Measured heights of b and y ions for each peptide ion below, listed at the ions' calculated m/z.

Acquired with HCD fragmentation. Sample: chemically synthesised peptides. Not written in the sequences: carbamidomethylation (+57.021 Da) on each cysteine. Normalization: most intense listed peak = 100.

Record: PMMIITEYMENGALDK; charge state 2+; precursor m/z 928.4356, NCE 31
147.113  7 <y1>; 229.101  75 <b2>; 262.140  7 <y2>; 360.141  100 <b3>; 375.224  10 <y3>;
446.261  2 <y4>; 473.225  57 <b4>; 503.282  14 <y5>; 586.309  9 <b5>; 617.325  19 <y6>;
687.357  2 <b6>; 746.368  15 <y7>; 816.399  5 <b7>; 877.408  19 <y8>; 1040.472  25 <y9>;
1169.514  15 <y10>; 1270.562  47 <y11>; 1383.646  34 <y12>; 1496.730  10 <y13>; 1627.771  8 <y14>

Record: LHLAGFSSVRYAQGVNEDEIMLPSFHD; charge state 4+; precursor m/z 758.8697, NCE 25
251.150  6 <b2>; 271.104  6 <y2>; 301.632  15 <y5^2>; 358.174  5 <y6^2>; 423.694  5 <y7^2>;
602.257  100 <y5>; 651.851  8 <b12^2>; 692.004  14 <b19^3>; 715.341  44 <y6>; 715.881  17 <b13^2>;
729.699  5 <b20^3>; 744.391  22 <b14^2>; 793.926  34 <b15^2>; 846.381  60 <y7>; 850.947  14 <b16^2>;
915.468  16 <b17^2>; 959.466  13 <y8>; 972.982  23 <b18^2>; 1037.503  95 <b19^2>; 1094.045  51 <b20^2>;
1159.565  15 <b21^2>

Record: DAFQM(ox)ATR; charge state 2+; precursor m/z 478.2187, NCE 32
175.119  20 <y1>; 187.071  41 <b2>; 247.623  1 <y4^2>; 276.167  21 <y2>; 311.652  16 <y5^2>;
334.140  10 <b3>; 347.204  48 <y3>; 385.187  39 <y6^2>; 420.705  1 <y7^2>; 462.198  2 <b4>;
494.239  96 <y4>; 609.234  1 <b5>; 622.298  100 <y5>; 680.271  3 <b6>; 769.366  46 <y6>;
840.403  1 <y7>

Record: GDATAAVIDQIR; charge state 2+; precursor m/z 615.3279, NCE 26
173.056  4 <b2>; 175.119  10 <y1>; 244.093  19 <b3>; 288.203  6 <y2>; 345.140  22 <b4>;
372.224  1 <y6^2>; 407.743  1 <y7^2>; 416.178  19 <b5>; 416.262  11 <y3>; 443.261  1 <y8^2>;
487.215  24 <b6>; 493.785  5 <y9^2>; 529.304  1 <y10^2>; 531.289  38 <y4>; 586.283  18 <b7>;
644.373  91 <y5>; 699.367  4 <b8>; 743.441  78 <y6>; 814.478  100 <y7>; 885.515  62 <y8>;
942.453  1 <b10>; 986.563  13 <y9>; 1055.537  1 <b11>; 1057.600  2 <y10>

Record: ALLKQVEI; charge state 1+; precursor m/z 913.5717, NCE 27
185.128  19 <b2>; 298.213  27 <b3>; 426.307  25 <b4>; 488.271  9 <y4>; 554.366  79 <b5>;
616.366  42 <y5>; 653.434  100 <b6>; 729.451  17 <y6>; 782.477  55 <b7>

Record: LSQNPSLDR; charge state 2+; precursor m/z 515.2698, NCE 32
175.119  24 <y1>; 201.123  16 <b2>; 290.146  6 <y2>; 294.161  16 <y5^2>; 329.182  5 <b3>;
351.182  3 <y6^2>; 403.230  4 <y3>; 415.212  11 <y7^2>; 443.225  8 <b4>; 458.728  5 <y8^2>;
490.262  8 <y4>; 587.315  100 <y5>; 627.310  4 <b6>; 701.358  51 <y6>; 829.416  18 <y7>;
916.448  19 <y8>

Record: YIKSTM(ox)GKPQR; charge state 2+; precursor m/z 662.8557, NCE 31
175.119  8 <y1>; 277.155  11 <b2>; 400.230  36 <y3>; 405.250  3 <b3>; 417.219  2 <y7^2>;
460.735  7 <y8^2>; 492.282  9 <b4>; 524.782  100 <y9^2>; 528.325  3 <y4>; 581.324  14 <y10^2>;
585.347  13 <y5>; 593.329  2 <b5>; 732.382  6 <y6>; 740.365  3 <b6>; 833.430  13 <y7>;
920.462  47 <y8>; 925.481  11 <b8>; 1048.557  26 <y9>

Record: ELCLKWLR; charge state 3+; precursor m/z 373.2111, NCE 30
175.119  30 <y1>; 237.645  1 <y3^2>; 288.203  34 <y2>; 301.692  18 <y4^2>; 358.234  9 <y5^2>;
438.250  51 <y6^2>; 474.282  100 <y3>; 494.792  5 <y7^2>; 602.377  51 <y4>; 715.461  12 <y5>;
875.492  2 <y6>

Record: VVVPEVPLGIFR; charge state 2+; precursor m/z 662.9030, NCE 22
175.119  1 <y1>; 199.144  28 <b2>; 298.213  21 <b3>; 322.187  1 <y2>; 351.719  1 <y6^2>;
395.265  1 <b4>; 401.253  1 <y7^2>; 435.271  1 <y3>; 465.774  1 <y8^2>; 492.293  1 <y4>;
514.300  100 <y9^2>; 524.308  1 <b5>; 563.835  33 <y10^2>; 605.377  1 <y5>; 613.369  1 <y11^2>;
623.376  3 <b6>; 702.430  9 <y6>; 720.429  1 <b7>; 801.498  2 <y7>; 833.513  1 <b8>;
930.541  1 <y8>; 1003.619  1 <b10>; 1027.594  38 <y9>; 1126.662  3 <y10>; 1225.730  1 <y11>

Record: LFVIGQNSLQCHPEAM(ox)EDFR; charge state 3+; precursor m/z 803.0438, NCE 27
175.119  4 <y1>; 261.160  97 <b2>; 322.187  30 <y2>; 360.228  57 <b3>; 473.312  5 <b4>;
505.716  3 <y8^2>; 574.245  2 <y9^2>; 654.261  2 <y10^2>; 774.832  7 <y12^2>; 784.329  4 <y6>;
818.348  13 <y13^2>; 875.370  23 <y14^2>; 939.399  10 <y15^2>; 967.910  100 <y16^2>; 1010.425  19 <y8>;
1024.452  45 <y17^2>; 1073.986  23 <y18^2>; 1147.520  6 <y19^2>; 1307.514  3 <y10>; 1435.573  4 <y11>

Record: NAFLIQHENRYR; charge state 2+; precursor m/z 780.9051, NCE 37
175.119  36 <y1>; 186.087  49 <b2>; 333.156  100 <b3>; 338.182  10 <y2>; 437.718  7 <y6^2>;
446.240  23 <b4>; 501.747  4 <y7^2>; 558.289  5 <y8^2>; 608.326  9 <y4>; 614.831  6 <y9^2>;
688.365  7 <y10^2>; 874.428  6 <y6>; 1002.486  8 <y7>; 1115.570  7 <y8>; 1223.628  5 <b10>

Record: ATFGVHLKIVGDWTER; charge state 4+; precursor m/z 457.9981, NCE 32
173.092  36 <b2>; 175.119  37 <y1>; 296.148  5 <y4^2>; 304.162  37 <y2>; 375.226  2 <b11^3>;
405.209  96 <y3>; 427.748  1 <b8^2>; 431.706  3 <y7^2>; 451.914  23 <y11^3>; 484.937  5 <y12^3>;
503.944  21 <y13^3>; 552.291  9 <b15^3>; 552.296  9 <y9^2>; 552.967  41 <y14^3>; 586.649  9 <y15^3>;
591.289  68 <y4>; 608.838  11 <y10^2>; 619.848  2 <b12^2>; 677.367  32 <y11^2>; 706.315  22 <y5>;
726.393  3 <b7>; 726.902  5 <y12^2>; 755.412  43 <y13^2>; 763.337  100 <y6>; 828.946  7 <y14^2>;
854.488  3 <b8>; 862.405  39 <y7>; 967.572  2 <b9>; 975.489  19 <y8>; 1103.584  18 <y9>;
1216.668  6 <y10>

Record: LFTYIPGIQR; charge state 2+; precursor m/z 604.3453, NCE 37
175.119  11 <y1>; 261.160  15 <b2>; 285.672  5 <y5^2>; 303.178  3 <y2>; 342.214  1 <y6^2>;
362.207  11 <b3>; 416.262  1 <y3>; 473.283  5 <y4>; 525.271  1 <b4>; 570.336  100 <y5>;
683.420  17 <y6>; 846.483  17 <y7>; 947.531  30 <y8>; 1094.599  3 <y9>

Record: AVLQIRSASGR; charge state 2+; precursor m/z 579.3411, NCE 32
171.113  100 <b2>; 175.119  78 <y1>; 232.140  12 <y2>; 284.197  27 <b3>; 319.172  11 <y3>;
341.224  8 <b6^2>; 373.717  13 <y7^2>; 390.210  20 <y4>; 412.255  27 <b4>; 437.746  19 <y8^2>;
477.242  71 <y5>; 494.288  38 <y9^2>; 633.343  10 <y6>; 681.441  22 <b6>; 839.510  17 <b8>;
926.542  11 <b9>; 983.563  38 <b10>; 987.569  6 <y9>